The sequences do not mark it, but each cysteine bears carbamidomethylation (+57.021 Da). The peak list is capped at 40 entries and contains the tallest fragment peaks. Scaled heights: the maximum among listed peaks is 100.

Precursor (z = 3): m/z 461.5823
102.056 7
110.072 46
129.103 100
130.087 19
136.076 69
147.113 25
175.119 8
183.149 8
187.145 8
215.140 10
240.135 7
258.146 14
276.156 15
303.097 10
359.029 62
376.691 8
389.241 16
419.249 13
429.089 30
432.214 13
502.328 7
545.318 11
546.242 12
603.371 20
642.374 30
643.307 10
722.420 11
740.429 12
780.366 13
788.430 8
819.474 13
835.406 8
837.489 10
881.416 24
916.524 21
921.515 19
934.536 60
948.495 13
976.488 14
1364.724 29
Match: [+27.9949]-EYKPPHTIIEK (90%)
Modified residues: formylation on the N-terminus; Chemical formula: C64H99N15O19; Theoretical neutral mass: 1381.7242 Da; Mass error: +0.7 ppm; From protein: Amino acid permease/ SLC12A domain-containing protein (SMACR_09625, A0A8S8ZFP5); Position in protein: 552-562; Taxon: Sordaria macrospora; Stretches of unproven order: E1-K3
Fragment matches:
147.113 → y1
276.156 → y2
389.241 → y3
502.328 → y4
603.371 → y5
740.429 → y6
837.489 → y7
419.249 → y7++
934.536 → y8
643.307 → b5
780.366 → b6
881.416 → b7
129.103 → y1-H2O
130.087 → y1-NH3
258.146 → y2-H2O
722.420 → y6-H2O
819.474 → y7-H2O
916.524 → y8-H2O
303.097 → b2-H2O
432.214 → b7-H2O++
976.488 → b8-H2O
187.145 → int. TI-CO
215.140 → int. TI
102.056 → immonium E
110.072 → immonium H
136.076 → immonium Y

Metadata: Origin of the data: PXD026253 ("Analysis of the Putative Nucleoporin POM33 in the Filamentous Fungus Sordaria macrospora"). This sample is of Sordaria macrospora origin. Sample conditions: material: mycelium; medium: biomalt maize medium (BMM), liquid; time: 3 days growth; extract: anti-TagRFP-T pulldown, in-gel tryptic digest. Protease: trypsin. The instrument used was Q Exactive HF. These are deconvoluted peaks, so an ion of higher charge, the precursor included, can appear at its 1+ m/z.